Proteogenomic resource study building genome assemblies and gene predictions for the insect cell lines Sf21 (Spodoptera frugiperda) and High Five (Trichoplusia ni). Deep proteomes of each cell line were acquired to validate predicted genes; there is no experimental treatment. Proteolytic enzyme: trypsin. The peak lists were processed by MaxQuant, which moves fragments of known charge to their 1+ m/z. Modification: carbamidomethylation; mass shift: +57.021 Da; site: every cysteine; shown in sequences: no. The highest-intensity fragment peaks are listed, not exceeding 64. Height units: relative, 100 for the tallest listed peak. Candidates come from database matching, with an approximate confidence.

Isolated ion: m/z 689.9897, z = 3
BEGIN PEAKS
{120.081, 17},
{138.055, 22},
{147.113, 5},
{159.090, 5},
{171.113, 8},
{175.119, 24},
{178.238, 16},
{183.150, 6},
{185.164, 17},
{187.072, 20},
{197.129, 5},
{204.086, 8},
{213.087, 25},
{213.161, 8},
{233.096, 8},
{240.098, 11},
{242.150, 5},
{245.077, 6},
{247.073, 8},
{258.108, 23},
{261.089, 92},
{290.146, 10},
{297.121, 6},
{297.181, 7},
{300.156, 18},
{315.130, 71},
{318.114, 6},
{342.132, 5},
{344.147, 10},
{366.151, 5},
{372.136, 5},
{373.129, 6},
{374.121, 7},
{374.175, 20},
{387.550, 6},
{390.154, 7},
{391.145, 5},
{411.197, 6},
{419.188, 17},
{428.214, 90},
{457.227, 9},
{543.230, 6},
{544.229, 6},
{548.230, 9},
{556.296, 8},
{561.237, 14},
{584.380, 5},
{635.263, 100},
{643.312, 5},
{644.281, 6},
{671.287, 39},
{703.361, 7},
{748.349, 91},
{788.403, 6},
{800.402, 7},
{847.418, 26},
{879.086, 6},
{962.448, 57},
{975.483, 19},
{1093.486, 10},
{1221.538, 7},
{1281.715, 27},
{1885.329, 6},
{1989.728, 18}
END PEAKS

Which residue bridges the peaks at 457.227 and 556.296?
The gap amounts to 99.069; the matching residue is valine (V) at residue mass 99.068.

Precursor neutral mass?
First m/z − 1.00728, then × 3: 2066.947 Da.

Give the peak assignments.
120.081 F immonium
175.119 y1
185.164 a2
213.161 b2
290.146 y2
318.114 int AMD
344.147 int VDE
374.121 int EED
419.188 y3
457.227 b4
548.230 y4
556.296 b5
635.263 y5
703.361 b6
748.349 y6
847.418 y7
962.448 y8
975.483 b9
1093.486 y9
1221.538 b11

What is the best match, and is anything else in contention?
LVDEVFSNAMDVLSEEDR (prob. 0.99)